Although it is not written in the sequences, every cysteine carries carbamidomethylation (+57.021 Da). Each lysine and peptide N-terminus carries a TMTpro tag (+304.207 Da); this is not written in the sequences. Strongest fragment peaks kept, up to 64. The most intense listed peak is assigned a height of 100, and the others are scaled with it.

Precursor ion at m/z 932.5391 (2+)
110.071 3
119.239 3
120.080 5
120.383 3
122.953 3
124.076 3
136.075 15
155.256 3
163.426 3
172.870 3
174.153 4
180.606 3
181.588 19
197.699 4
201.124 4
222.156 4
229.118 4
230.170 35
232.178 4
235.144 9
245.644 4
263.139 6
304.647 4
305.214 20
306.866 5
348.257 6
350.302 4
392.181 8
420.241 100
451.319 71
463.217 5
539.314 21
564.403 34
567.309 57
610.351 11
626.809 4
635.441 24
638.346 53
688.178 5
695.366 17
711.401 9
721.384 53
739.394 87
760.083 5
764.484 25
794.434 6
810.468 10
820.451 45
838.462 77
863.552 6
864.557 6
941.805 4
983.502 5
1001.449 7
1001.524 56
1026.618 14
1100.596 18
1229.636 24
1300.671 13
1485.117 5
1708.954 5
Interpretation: DFATVYVEAIK
Reliability: 0.99
Lower-ranked matches: none found
Modifications: only the fixed ones | Formula: C75[13C]14H140N14[15N]4O24 | Backbone bonds with an ion: 10 of 10 | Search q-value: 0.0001 | Protein match: Apolipoprotein A-I (APOA1, P15497) | Protein positions: 36-46 | Protein's organism: Bos taurus | Neutral mass: 1863.064 Da | Order taken from the database: none
Interpreted peaks: 451.319 y(1), 564.403 y(2), 635.441 y(3), 764.484 y(4), 863.552 y(5), 1026.618 y(6), 420.241 b(1), 567.309 b(2), 638.346 b(3), 739.394 b(4), 838.462 b(5), 1001.524 b(6), 1100.596 b(7), 1229.636 b(8), 1300.671 b(9), 721.384 b(4)-H2O, 820.451 b(5)-H2O, 539.314 a(2), 610.351 a(3), 711.401 a(4), 810.468 a(5), 201.124 TV internal, 229.118 VE internal, 235.144 VY-CO internal, 263.139 VY internal, 392.181 YVE internal, 463.217 YVEA internal, 120.080 immonium F, 136.075 immonium Y, 305.214 cleaved tag, 864.557 y(5)+i

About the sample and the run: Organism of origin: Mus musculus. Sample conditions: material: chondrocytes; extract: total protein (unenriched); fraction: 07. The digestion used trypsin. Acquisition instrument: Orbitrap Fusion Lumos.